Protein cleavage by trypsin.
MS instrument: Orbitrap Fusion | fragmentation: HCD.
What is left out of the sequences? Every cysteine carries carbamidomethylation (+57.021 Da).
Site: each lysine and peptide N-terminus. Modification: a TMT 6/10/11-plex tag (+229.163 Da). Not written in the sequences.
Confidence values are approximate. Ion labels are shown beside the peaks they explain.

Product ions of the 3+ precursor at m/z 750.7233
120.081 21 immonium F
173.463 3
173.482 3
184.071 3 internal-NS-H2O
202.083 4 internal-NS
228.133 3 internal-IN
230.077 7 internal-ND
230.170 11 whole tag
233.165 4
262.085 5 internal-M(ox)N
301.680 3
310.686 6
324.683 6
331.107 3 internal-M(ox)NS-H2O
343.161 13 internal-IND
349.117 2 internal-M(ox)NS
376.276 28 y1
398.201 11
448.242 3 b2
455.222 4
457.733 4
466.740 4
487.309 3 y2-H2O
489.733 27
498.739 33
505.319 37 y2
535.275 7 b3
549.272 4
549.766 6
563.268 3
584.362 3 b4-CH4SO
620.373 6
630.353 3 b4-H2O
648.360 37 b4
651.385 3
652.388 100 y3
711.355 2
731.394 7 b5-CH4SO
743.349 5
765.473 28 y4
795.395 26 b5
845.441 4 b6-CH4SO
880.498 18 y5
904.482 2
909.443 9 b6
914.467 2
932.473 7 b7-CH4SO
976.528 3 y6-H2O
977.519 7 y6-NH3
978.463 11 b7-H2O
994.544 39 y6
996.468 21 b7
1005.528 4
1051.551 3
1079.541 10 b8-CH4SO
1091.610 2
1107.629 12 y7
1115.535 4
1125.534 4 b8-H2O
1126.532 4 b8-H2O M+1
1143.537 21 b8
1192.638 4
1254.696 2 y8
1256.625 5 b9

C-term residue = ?
Lysine, written K.

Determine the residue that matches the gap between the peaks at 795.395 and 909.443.
A gap of 114.048 fits asparagine (N), residue mass 114.043.

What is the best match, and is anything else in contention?
AM(ox)SIM(ox)NSFINDIFEK - firm, 99%

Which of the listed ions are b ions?
b2, b3, b4, b5, b6, b7, b8 and b9.

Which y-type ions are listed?
y1, y2, y3, y4, y5, y6, y7 and y8.

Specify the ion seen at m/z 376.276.
m/z 376.276, ion y1, the last residue (K), charge 1+.

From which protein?
Histone H2B.3 (P54346), residues 87 to 101; the same sequence is also encoded elsewhere (other genes: 18).